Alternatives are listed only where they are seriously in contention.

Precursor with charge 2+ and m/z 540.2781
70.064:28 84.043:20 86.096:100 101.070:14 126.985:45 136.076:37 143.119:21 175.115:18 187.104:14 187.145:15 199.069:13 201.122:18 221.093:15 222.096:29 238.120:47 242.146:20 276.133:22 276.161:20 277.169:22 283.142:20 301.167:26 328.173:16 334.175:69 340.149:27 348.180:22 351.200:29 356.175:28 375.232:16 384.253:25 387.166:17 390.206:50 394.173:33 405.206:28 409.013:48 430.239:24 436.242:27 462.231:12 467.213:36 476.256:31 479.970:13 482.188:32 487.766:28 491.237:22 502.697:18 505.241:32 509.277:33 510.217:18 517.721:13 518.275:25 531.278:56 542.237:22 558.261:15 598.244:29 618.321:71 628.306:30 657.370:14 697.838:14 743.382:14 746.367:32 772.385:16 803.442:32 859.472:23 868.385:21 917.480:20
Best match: YGLQLDGGTR
Match confidence: very strong
Elemental formula: C46H74N14O16; Monoisotopic mass: 1078.5407 Da; Mass error: +0.9 ppm; Bond coverage: 6 of 9; Residues whose order the peaks leave open: Y1-G2, T9-R10
Ion assignments:
70.064 28 ?
84.043 20 ?
86.096 100 imm(L/I)
101.070 14 imm(Q)
126.985 45 ?
136.076 37 imm(Y)
143.119 21 ?
175.115 18 ?
187.104 14 ?
187.145 15 ?
199.069 13 ?
201.122 18 ?
221.093 15 b2
222.096 29 ?
238.120 47 ?
242.146 20 ?
276.133 22 ?
276.161 20 y2
277.169 22 ?
283.142 20 ?
301.167 26 ?
328.173 16 ?
334.175 69 b3
340.149 27 ?
348.180 22 ?
351.200 29 ?
356.175 28 ?
375.232 16 ?
384.253 25 ?
387.166 17 ?
390.206 50 y4
394.173 33 ?
405.206 28 ?
409.013 48 ?
430.239 24 y8(2+)
436.242 27 ?
462.231 12 b4
467.213 36 ?
476.256 31 ?
479.970 13 ?
482.188 32 ?
487.766 28 ?
491.237 22 ?
502.697 18 ?
505.241 32 y5
509.277 33 ?
510.217 18 ?
517.721 13 ?
518.275 25 ?
531.278 56 prec-H2O(2+)
542.237 22 ?
558.261 15 ?
598.244 29 ?
618.321 71 y6
628.306 30 ?
657.370 14 ?
697.838 14 ?
743.382 14 ?
746.367 32 y7
772.385 16 ?
803.442 32 ?
859.472 23 y8
868.385 21 ?
917.480 20 ?

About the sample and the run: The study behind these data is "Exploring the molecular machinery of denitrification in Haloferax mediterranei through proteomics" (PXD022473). The sample is from Haloferax mediterranei ATCC 33500. Sample conditions: strain: R-4 (ATCC 33500); material: membrane fraction (detergent micelles); genotype: wild type; treatment: anaerobic with 50 mM nitrate (denitrifying); time: 6 days anaerobic incubation; medium: 20% salt water with 0.5% yeast extract; extract: Triton X-100 solubilised membrane proteins; method: reversed-phase peptide LC, positive ESI QTOF, Auto MS/MS. The proteins had been digested by trypsin. Which fragmentation method? CID.